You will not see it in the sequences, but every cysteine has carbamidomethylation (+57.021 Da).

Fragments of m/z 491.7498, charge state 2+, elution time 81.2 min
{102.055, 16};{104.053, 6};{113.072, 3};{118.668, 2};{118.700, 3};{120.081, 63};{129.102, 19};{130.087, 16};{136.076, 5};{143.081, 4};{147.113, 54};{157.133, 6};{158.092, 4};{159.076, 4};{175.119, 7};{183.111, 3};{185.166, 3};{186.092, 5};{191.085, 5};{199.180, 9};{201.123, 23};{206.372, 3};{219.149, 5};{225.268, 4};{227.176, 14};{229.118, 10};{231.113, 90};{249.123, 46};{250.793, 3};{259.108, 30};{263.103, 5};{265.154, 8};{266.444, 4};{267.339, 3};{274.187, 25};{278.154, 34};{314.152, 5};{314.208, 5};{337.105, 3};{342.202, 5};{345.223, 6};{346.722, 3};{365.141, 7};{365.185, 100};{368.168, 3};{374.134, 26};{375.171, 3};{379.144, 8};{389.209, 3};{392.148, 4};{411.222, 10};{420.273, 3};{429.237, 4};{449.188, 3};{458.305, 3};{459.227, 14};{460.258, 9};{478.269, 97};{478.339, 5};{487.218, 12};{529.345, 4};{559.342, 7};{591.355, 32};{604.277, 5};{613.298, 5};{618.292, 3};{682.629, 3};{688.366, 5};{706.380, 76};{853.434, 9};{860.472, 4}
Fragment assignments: 102.055 a(1), 104.053 Imm-M, 120.081 Imm-F, 129.102 y(1)-H2O, 130.087 y(1)-NH3, 147.113 y(1), 183.111 LS-H2O internal, 199.180 LL-CO internal, 201.123 LS internal, 227.176 LL internal, 229.118 DL internal, 249.123 a(2), 259.108 b(2)-H2O, 263.103 FD internal, 278.154 y(2), 314.208 LLS internal, 342.202 DLL internal, 365.185 y(3), 374.134 b(3)-H2O, 392.148 b(3), 429.237 DLLS internal, 460.258 y(4)-H2O, 478.269 y(4), 487.218 b(4)-H2O, 591.355 y(5), 688.366 y(6)-H2O, 706.380 y(6)
Ranking:
1. EFDLLSMK, 0.99
Modified residues: none; Precursor mass error: +0.9 ppm; Bond coverage: 6 of 7; Neutral mass: 981.485 Da; Order not fixed by the main ion series: E1-F2

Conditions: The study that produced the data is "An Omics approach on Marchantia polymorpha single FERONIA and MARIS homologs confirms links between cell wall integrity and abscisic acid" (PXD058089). Origin (species): Marchantia polymorpha. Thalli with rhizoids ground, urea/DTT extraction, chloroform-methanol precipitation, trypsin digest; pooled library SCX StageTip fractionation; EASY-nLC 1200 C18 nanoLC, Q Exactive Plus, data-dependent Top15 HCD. Enzyme used for proteolysis: trypsin. Instrument used: Q Exactive Plus. Fragmentation used: HCD.